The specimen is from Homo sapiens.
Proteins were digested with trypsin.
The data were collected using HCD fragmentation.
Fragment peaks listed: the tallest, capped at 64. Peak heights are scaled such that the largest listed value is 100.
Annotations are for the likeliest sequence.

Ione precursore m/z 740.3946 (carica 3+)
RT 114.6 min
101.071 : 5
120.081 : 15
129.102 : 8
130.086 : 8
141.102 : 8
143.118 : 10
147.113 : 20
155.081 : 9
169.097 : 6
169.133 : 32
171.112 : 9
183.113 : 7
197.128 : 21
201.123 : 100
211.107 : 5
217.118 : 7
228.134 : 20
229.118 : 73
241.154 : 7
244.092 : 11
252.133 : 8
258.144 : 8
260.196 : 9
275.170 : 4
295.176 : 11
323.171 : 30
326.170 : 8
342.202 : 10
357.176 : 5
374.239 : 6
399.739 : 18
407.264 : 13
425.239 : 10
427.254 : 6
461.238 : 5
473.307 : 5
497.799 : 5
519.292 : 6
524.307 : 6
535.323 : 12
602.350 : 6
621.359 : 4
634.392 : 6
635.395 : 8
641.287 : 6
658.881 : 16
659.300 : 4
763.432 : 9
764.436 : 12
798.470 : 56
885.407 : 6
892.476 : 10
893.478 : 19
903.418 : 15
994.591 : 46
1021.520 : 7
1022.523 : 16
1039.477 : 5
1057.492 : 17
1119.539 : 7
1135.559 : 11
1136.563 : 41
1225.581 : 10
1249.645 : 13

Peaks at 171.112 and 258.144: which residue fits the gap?
That is a gap of 87.032, so it matches serine (S) (residue mass 87.032).

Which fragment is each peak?
y1 147.11; y2 275.17; y3 374.24; y4 473.31; y5 602.35; y7 798.47; y7++ 399.74; y9 994.59; y9++ 497.80; y13++ 658.88; b2 171.11; b3 258.14; b7 659.30; b9 903.42; b11 1057.49; b13 1225.58; y1-H2O 129.10; y1-NH3 130.09; y10-H2O++ 524.31; y17-H2O++ 893.48; b7-H2O 641.29; b9-H2O 885.41; b11-H2O 1039.48; a2 143.12; int(PGP) 252.13; int(PGPA) 323.17; int(PVE) 326.17; int(VPVE) 425.24; int(VEVV) 427.25; int(PGPAPV) 519.29; int(PVPVEV) 621.36; Imm-Q 101.07; Imm-F 120.08

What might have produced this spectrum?
GLSGTQDPFPGPAPVPVEVVQK - very strong, 99%

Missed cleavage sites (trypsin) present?
Zero missed sites.

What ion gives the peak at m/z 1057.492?
The ion at m/z 1057.492 is b11, corresponding to the first 11 residues (GLSGTQDPFPG), charge 1+.

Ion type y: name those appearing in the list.
y1, y2, y3, y4, y5, y7, y9 and y13.